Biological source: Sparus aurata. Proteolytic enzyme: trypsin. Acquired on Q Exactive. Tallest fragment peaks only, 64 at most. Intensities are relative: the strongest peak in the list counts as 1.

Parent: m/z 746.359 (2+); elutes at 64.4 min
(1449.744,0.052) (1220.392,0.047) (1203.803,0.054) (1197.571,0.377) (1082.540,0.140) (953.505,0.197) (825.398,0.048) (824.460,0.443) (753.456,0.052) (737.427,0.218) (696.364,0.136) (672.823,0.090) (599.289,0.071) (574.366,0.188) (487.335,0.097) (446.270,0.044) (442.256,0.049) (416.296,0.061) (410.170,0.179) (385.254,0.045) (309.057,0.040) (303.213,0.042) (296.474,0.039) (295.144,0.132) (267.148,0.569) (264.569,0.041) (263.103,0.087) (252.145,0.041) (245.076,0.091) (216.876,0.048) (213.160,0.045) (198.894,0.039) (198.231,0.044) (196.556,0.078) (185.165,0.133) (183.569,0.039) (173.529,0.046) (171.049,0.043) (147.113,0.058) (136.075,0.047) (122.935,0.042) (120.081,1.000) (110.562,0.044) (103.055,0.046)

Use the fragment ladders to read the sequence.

For the precursor at m/z 746.359 in charge state 2+, the neutral mass is 1490.703 Da.

The y ions, taken from the C-terminus, build up from water plus a proton (19.018):
y1 147.113: +128.095 = K
y2 303.213: +156.100 = R
y3 416.296: +113.083 = L/I
y4 487.335: +71.039 = A
y5 574.366: +87.031 = S
y6 737.427: +163.061 = Y
y7 824.460: +87.033 = S
y8 953.505: +129.045 = E
y9 1082.540: +129.035 = E
y10 1197.571: +115.031 = D
Delta (MH+ - last y): 294.14 = maybe F + F

b series, N-terminal residue first, counted from a proton (1.007):
b2 295.144: +294.137 = maybe F + F
b3 410.170: +115.026 = D

The steps fix [gap 294.137]DEESYSALRK, where a mass stands for residues that they leave open. Mass does not tell L from I, so L stands for either.

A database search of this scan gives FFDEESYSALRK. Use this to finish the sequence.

The gap of 294.137 is FF, calculated 294.137.
Whole peptide: calculated 1490.704 Da, measured 1490.703.

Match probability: 99%
Marked peaks: 147.113 = y1 | 303.213 = y2 | 416.296 = y3 | 487.335 = y4 | 574.366 = y5 | 737.427 = y6 | 824.460 = y7 | 953.505 = y8 | 1082.540 = y9 | 1197.571 = y10 | 599.289 = y10^2+ | 672.823 = y11^2+ | 295.144 = b2 | 410.170 = b3 | 267.148 = a2 | 245.076 = DE internal | 263.103 = FD internal | 120.081 = imm(F) | 136.075 = imm(Y)